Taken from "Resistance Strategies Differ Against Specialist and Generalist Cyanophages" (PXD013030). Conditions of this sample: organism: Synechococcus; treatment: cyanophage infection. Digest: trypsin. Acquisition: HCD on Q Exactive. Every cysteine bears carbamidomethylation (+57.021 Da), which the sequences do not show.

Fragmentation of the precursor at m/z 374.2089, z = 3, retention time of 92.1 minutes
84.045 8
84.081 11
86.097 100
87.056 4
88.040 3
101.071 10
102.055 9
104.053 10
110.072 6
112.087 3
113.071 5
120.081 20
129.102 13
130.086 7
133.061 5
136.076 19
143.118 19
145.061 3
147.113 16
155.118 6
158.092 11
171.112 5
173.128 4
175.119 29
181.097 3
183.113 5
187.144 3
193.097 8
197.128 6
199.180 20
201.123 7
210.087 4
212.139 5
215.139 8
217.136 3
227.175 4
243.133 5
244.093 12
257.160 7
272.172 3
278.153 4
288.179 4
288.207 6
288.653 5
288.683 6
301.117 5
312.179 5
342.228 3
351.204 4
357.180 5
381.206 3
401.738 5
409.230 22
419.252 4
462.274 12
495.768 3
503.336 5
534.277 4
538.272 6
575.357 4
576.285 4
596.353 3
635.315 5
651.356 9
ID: LLDQLEPHR, 99%
Mods: none
Elemental formula: C49H81N15O15
Calculated monoisotopic mass: 1119.6037 Da
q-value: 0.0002
Neutral mass: 1119.605 Da
Stretches of unproven order: D3-Q4
Annotation: 86.097 [immonium L/I]; 175.119 [y1]; 409.230 [y3]; 199.180 [a2]; 158.092 [y1-NH3]; 101.071 [immonium Q]; 651.356 [y5]; 102.055 [immonium E]; 84.045 [immonium E-H2O]; 538.272 [y4]; 110.072 [immonium H]; 357.180 [int(LDQ)]; 312.179 [y2]; 227.175 [b2]; 88.040 [immonium D]; 112.087 [immonium R-NH3]; 381.206 [y6-H2O²⁺]